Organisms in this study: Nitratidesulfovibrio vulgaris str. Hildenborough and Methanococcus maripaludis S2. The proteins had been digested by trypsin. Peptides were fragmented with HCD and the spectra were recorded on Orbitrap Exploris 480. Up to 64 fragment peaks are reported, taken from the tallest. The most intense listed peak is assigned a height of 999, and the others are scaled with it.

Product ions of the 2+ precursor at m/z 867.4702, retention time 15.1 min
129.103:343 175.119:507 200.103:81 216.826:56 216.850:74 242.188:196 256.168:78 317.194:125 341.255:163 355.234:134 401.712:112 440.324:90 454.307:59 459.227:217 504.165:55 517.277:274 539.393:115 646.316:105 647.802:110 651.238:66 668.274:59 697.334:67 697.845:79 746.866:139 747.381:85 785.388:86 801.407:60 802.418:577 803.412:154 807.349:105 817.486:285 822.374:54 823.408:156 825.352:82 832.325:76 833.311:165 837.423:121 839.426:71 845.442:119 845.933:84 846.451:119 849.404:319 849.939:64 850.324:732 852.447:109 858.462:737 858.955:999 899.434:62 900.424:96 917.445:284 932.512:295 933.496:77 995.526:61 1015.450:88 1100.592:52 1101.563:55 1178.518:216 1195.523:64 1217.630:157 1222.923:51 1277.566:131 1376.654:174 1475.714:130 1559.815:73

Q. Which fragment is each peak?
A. {"y1": 175.119, "y5": 517.277, "y6": 646.316, "y7": 802.418, "y7 2+": 401.712, "y8": 917.445, "y8 2+": 459.227, "y11 2+": 647.802, "y12 2+": 697.334, "b2": 242.188, "b3": 341.255, "b4": 440.324, "b5": 539.393, "b7": 817.486, "b8": 932.512, "b14": 1559.815, "y7-NH3": 785.388, "y8-H2O": 899.434, "y8-NH3": 900.424, "y9-NH3": 1015.450, "y10-NH3": 1178.518, "y11-NH3": 1277.566, "y12-NH3": 1376.654, "y13-NH3": 1475.714, "precursor-H2O 2+": 858.462, "precursor-NH3 2+": 858.955}

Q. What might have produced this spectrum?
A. LKVVVYDDREGSPTR
Match confidence: 0.99

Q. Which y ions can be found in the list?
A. y1, y5, y6, y7, y8, y11 and y12.

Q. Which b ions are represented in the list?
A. b2, b3, b4, b5, b7, b8 and b14.

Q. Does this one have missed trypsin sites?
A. 2, after K2 and R9.

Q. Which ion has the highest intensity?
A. The peak at m/z 858.955 is precursor-NH3 2+: the whole peptide after loss of ammonia.